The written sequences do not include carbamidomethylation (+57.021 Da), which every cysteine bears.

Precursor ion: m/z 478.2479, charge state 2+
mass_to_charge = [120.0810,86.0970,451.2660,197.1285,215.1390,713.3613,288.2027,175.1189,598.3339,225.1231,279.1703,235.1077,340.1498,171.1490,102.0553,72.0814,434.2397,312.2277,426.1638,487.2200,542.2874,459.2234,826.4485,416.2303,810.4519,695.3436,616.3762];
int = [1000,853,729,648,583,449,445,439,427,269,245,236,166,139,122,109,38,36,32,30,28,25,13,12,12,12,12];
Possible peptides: {"ELDFYLR": 0.99}
Monoisotopic mass: 954.4811 Da
Matched intensity: 79%
Bond coverage: 6 of 6
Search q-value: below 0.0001
Source protein: Small ribosomal subunit protein eS8 (rps-8, P48156)
Residues: 194-200
Protein's organism: Caenorhabditis elegans
Neutral mass: 954.481 Da
Residues whose order the peaks leave open: none
Ion assignments: imm F = 120.0810, imm L/I = 86.0970, y3 = 451.2660, a2 = 215.1390, y5 = 713.3613, y2 = 288.2027, y1 = 175.1189, y4 = 598.3339, b2-H2O = 225.1231, b3-H2O = 340.1498, a1 = 102.0553, y3-NH3 = 434.2397, internal DFY = 426.1638, b4-H2O = 487.2200, y6 = 826.4485, y5-H2O = 695.3436

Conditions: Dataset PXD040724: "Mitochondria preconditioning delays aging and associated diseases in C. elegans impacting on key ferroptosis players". The sample originates from Caenorhabditis elegans. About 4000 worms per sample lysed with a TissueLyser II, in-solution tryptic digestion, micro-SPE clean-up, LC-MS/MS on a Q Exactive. Sample details: material: whole worms; extract: tryptic digest of worm lysate. The digesting enzyme was trypsin. Data were collected on Q Exactive.